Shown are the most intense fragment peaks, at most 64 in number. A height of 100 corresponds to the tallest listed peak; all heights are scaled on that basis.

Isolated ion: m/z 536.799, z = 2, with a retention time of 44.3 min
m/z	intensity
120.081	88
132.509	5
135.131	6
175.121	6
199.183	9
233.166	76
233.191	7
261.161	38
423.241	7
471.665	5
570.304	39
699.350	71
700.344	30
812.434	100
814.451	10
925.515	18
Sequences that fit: {"FLIEFFTR": 0.99}
Elemental formula: C54H77N11O12
Matched intensity: 86%
Backbone bonds with an ion: 6 of 7
Protein match: Uncharacterized protein (SAMN02745219_02334, A0A1M6II45)
Observed mass: 1071.583 Da
Order not fixed by the main ion series: F6-T7
Annotation: 812.434 y6, 120.081 immonium F, 233.166 a2, 699.350 y5, 570.304 y4, 261.161 b2, 925.515 y7, 423.241 y3, 175.121 y1

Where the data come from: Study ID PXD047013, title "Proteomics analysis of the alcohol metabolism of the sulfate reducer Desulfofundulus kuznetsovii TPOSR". Sampled organism(s): Desulfofundulus sp. TPOSR. The study asks which enzymes a newly isolated thermophilic sulfate reducer uses to oxidise methanol, since its methyl transferase operon is incomplete. Cells were grown with sulfate and methanol, ethanol or lactate as electron donor, in medium with or without cobalt and vitamin B12, and whole-cell proteomes were compared by label-free quantification. Conditions of this sample: strain: TPOSR (DSM 110707); genome: GCF_011393055.1; material: cells; treatment: lactate (20 mM) as electron donor; time: mid-exponential phase. Cleaved with trypsin. The measurements used Orbitrap Exploris 480 as the mass spectrometer and HCD for fragmentation.